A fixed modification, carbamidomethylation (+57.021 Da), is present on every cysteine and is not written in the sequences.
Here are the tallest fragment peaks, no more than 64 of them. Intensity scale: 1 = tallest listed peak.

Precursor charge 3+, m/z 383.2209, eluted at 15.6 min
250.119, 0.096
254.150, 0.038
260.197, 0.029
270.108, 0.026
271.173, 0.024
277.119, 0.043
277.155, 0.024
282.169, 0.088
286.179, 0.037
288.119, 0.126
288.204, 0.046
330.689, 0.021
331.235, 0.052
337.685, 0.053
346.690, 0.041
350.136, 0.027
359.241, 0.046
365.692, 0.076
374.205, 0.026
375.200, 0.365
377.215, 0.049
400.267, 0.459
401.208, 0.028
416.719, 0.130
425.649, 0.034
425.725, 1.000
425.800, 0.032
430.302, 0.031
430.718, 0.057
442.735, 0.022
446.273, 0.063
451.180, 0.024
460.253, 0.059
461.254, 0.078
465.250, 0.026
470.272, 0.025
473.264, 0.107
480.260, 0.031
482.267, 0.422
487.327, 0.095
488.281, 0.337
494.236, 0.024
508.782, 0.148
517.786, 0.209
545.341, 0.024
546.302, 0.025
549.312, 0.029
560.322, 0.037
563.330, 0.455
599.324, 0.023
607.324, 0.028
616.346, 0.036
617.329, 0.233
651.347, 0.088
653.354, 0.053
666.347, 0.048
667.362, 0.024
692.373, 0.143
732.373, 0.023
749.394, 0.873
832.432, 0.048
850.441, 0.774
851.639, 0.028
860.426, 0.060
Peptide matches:
  LALTGEYPKR, almost certain
Mods: none
Chemical formula: C52H86N14O15
Monoisotopic mass: 1146.6397 Da
Precursor mass error: +1.0 ppm
Backbone bonds with an ion: 7 of 9
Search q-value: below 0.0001
Residues whose order the peaks leave open: P8-R10
Interpreted peaks:
  270.108 int(TGE-H2O)
  282.169 y4(2+)
  286.179 int(ALT)
  288.119 int(TGE)
  337.685 y5-H2O(2+)
  346.690 y5(2+)
  350.136 int(GEY)
  375.200 y6(2+)
  377.215 precursor-H2O(3+)
  400.267 y3
  416.719 y7-H2O(2+)
  425.725 y7(2+)
  451.180 int(TGEY)
  473.264 y8-H2O(2+)
  482.267 y8(2+)
  508.782 y9-H2O(2+)
  517.786 y9(2+)
  546.302 y4-NH3
  563.330 y4
  692.373 y5
  732.373 y6-NH3
  749.394 y6
  832.432 y7-H2O
  850.441 y7

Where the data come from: Species sampled: Myxococcus xanthus DK 1622. Conditions of this sample: strain: DK1622 background; material: cells. Digestion enzyme: trypsin. Data were collected with HCD fragmentation on Orbitrap Exploris 480.